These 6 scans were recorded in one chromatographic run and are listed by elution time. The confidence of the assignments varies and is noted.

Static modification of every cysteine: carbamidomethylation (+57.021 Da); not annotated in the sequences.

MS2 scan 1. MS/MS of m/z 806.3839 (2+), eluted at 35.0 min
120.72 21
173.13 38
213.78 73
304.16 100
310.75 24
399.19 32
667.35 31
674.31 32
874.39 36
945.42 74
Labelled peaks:
173.13	a2
304.16	y2
399.19	b4-H2O
667.35	b6
674.31	y6
874.39	y8
945.42	y9
Rank 1: SISEIHAAEPSADER
Match probability: 90%
Formula: C66H106N20O27 | Matched intensity: 74% | Measured neutral mass: 1610.753 Da

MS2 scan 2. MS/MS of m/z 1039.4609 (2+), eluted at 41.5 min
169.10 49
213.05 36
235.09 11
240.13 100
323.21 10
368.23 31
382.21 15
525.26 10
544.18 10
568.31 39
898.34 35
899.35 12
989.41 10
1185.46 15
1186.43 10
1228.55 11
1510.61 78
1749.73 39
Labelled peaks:
169.10	internal-PA
235.09	y2
240.13	internal-PAA
368.23	internal-KPAA
544.18	y5
568.31	b6
898.34	y9
1510.61	y15
1749.73	y18
Rank 1: AEKPAAPVESAEPAADATDSE, carrying a sodium ion in place of a proton (+21.982 Da) at an undetermined site
Match probability: 40%
Alternatives: something unlisted, probability 60%
Measured neutral mass: 2076.907 Da

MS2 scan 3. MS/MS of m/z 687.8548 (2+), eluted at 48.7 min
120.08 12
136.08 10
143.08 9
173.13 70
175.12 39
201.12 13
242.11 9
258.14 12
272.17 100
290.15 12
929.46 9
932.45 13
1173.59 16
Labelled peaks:
173.13	a2
175.12	y1
201.12	b2
258.14	b3
290.15	y2
932.45	y9
1173.59	y12
Rank 1: TVGAIATANGIDDR isolated at M+1
Match probability: 90%
Formula: C56H96N18O22 | Matched intensity: 54% | Measured neutral mass: 1373.695 Da (M+1 peak)

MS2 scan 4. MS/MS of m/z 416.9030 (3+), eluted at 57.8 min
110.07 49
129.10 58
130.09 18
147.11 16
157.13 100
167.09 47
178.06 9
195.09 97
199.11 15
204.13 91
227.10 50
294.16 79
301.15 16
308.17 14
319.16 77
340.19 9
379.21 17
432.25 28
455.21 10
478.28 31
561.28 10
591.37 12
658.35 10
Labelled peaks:
110.07	imm. H
129.10	y1-H2O
130.09	y1-NH3
147.11	y1
157.13	a2
167.09	internal-GH-CO
195.09	internal-GH
199.11	internal-PE-CO
204.13	y2
227.10	internal-PE
294.16	internal-GHV
301.15	y3-H2O
308.17	internal-IGH
319.16	y3
340.19	internal-LPE
379.21	b4
432.25	y4
455.21	internal-PELN(+0.98)
478.28	b5
561.28	y5
591.37	b6
658.35	y6
Rank 1: AIGHVLPELN(+0.98)GK
Match probability: 99%
Formula: C56H93N15O17 | Matched intensity: 99% | Measured neutral mass: 1247.687 Da

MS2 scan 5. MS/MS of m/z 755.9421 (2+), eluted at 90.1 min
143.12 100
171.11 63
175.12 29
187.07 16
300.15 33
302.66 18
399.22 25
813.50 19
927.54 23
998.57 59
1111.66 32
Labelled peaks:
143.12	a2
171.11	b2
175.12	y1
300.15	b3
399.22	b4
813.50	y7
927.54	y8
998.57	y9
1111.66	y10
Rank 1: GIEVLANQVALQVR isolated at M+1
Match probability: 99%
Formula: C66H116N20O20 | Matched intensity: 92% | Measured neutral mass: 1509.870 Da (M+1 peak)

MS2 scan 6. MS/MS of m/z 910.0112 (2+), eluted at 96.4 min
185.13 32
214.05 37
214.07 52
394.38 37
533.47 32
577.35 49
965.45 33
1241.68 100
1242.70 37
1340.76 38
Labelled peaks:
185.13	b2
577.35	b6
1241.68	y11
1340.76	y12
Rank 1: ALVGHVLATALELEPER isolated at M+1
Match probability: 60%
Alternatives: something unlisted, probability 40%
Measured neutral mass: 1818.008 Da (M+1 peak)

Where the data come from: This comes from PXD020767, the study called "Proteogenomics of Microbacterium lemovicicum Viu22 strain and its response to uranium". Organism of origin: Microbacterium sp. LEw-1055. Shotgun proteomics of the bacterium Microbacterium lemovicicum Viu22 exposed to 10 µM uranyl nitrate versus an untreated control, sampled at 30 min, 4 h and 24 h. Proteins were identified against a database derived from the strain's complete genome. Proteins separated by SDS-PAGE, bands sliced and digested with trypsin; peptides analysed by nanoLC-MS/MS on a Q Exactive HF with a 180-min gradient. Sample conditions: strain: Viu22. For digestion, trypsin was used. The spectra were recorded on Q Exactive HF.